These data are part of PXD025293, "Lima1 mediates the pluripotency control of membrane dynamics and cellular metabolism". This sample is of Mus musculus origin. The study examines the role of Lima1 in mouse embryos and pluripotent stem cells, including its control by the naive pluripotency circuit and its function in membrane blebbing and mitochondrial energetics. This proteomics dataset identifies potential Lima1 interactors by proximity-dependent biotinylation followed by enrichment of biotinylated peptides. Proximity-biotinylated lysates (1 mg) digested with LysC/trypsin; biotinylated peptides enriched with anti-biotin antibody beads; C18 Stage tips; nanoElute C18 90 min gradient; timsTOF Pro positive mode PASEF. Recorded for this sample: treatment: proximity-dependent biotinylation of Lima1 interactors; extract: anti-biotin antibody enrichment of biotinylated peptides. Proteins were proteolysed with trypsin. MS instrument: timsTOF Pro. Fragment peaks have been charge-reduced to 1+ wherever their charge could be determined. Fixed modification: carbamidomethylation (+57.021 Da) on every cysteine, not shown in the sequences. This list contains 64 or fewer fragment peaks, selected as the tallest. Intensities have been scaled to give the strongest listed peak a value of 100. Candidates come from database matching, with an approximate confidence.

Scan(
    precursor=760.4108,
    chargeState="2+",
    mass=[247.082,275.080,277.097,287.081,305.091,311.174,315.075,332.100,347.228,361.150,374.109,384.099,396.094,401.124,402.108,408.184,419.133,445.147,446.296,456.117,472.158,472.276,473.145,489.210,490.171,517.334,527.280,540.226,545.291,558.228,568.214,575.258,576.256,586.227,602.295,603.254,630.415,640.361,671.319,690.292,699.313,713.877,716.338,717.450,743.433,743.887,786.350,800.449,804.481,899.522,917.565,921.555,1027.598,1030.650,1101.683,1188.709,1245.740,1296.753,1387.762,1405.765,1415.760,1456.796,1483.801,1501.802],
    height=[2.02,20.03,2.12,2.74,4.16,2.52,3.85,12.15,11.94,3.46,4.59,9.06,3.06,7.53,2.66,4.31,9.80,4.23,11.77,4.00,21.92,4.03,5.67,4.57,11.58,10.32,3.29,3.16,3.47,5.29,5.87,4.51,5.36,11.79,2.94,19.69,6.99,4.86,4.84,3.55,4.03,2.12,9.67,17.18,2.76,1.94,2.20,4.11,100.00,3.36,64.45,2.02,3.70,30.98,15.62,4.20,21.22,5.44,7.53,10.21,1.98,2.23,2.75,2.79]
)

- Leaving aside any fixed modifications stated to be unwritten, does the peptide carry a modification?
  No modifications to list.

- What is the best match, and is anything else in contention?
  1) NCGSALISSLAVSLK | firm

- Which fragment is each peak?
  347.228 y3; 446.296 y4; 517.334 y5; 630.415 y6; 717.450 y7; 804.481 y8; 917.565 y9; 1030.650 y10; 1101.683 y11; 1188.709 y12; 1245.740 y13; 1405.765 y14; 275.080 b2; 332.100 b3; 419.133 b4; 490.171 b5; 603.254 b6; 716.338 b7; 1387.762 y14-H2O; 315.075 b3-NH3; 401.124 b4-H2O; 402.108 b4-NH3; 472.158 b5-H2O; 473.145 b5-NH3; 586.227 b6-NH3; 699.313 b7-NH3; 786.350 b8-NH3; 247.082 a2; 575.258 a6; 287.081 internal CGS-H2O; 305.091 internal CGS